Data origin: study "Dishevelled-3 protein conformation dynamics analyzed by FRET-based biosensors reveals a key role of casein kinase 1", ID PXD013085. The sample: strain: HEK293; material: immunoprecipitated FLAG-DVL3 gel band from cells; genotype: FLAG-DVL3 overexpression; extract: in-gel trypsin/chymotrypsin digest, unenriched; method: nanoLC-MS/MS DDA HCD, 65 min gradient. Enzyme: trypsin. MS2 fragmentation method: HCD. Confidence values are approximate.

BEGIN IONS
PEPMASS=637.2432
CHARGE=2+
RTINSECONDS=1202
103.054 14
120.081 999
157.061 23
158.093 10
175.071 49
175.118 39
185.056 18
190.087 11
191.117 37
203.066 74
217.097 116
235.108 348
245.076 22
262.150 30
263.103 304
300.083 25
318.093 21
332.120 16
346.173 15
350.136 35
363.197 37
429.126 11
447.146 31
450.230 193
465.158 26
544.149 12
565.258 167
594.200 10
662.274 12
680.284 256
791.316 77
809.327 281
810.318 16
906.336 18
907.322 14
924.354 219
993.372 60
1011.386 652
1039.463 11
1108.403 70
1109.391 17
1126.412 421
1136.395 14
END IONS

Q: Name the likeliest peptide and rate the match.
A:
1. FDSDEDDSTSR (confidence 99%)

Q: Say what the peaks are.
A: immonium F at 120.081; y1-17 at 158.093; internal DS-28 at 175.071; y1 at 175.118; internal DS-18 at 185.056; internal DS at 203.066; a2 at 235.108; internal DE at 245.076; y2 at 262.150; b2 at 263.103; internal DSD-18 at 300.083; internal DSD at 318.093; b3-18 at 332.120; y3-17 at 346.173; b3 at 350.136; y3 at 363.197; b4-18 at 447.146; y4 at 450.230; b4 at 465.158; y5 at 565.258; b5 at 594.200; y6-18 at 662.274; y6 at 680.284; y7-18 at 791.316; y7 at 809.327; y8-18 at 906.336; y8-17 at 907.322; y8 at 924.354; y9-18 at 993.372; y9 at 1011.386; y10-18 at 1108.403; y10-17 at 1109.391; y10 at 1126.412

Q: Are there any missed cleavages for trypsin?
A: None were missed.

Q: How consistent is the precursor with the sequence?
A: The calculated m/z is 637.2444, so the error is -1.9 ppm.

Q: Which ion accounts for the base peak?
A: The peak at m/z 120.081 is assigned to immonium F, which represents the immonium ion of phenylalanine.